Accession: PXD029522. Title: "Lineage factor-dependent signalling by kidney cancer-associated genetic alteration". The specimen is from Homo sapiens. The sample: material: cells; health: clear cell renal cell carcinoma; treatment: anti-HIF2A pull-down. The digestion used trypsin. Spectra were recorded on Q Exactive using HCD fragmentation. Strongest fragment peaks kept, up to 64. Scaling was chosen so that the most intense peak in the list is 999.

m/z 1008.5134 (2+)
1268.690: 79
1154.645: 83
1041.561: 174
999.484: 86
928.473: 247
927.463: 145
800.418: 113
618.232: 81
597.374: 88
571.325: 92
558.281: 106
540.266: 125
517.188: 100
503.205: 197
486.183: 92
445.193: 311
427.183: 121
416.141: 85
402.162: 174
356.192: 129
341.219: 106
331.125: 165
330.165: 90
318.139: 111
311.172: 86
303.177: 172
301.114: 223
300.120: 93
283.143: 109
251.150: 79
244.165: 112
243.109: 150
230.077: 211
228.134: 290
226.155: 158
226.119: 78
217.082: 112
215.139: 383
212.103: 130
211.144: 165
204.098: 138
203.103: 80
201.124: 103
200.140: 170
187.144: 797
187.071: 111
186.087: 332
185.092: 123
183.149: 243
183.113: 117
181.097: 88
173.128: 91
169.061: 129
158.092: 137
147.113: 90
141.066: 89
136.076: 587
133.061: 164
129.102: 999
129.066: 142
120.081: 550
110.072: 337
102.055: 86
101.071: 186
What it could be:
1) TIDDLKNQILNLTTDNAN, confident, 99%
Mods: none; Theoretical neutral mass: 2015.0171 Da; Explained intensity: 41%; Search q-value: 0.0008; From protein: Keratin, type I cytoskeletal 10 (KRT10, P13645); Residues: 202-219; Protein's organism: Homo sapiens; Cleavage: one end was not made by the enzyme; Residues whose order the peaks leave open: T1-I2, K6-N7, L12-D15
Peak labels: 101.071 Imm-Q, 133.061 y1, 186.087 y2-H2O, 187.071 y2-NH3, 187.144 a2, 204.098 y2, 215.139 b2, 301.114 y3-NH3, 318.139 y3, 330.165 b3, 331.125 int. TDN, 341.219 int. ILN, 356.192 int. NQI, 402.162 int. TDNA, 416.141 y4-NH3, 427.183 b4-H2O, 445.193 b4, 517.188 y5-NH3, 540.266 b5-H2O, 558.281 b5, 618.232 y6-NH3, 800.418 b7, 928.473 b8, 1041.561 b9, 1154.645 b10, 1268.690 b11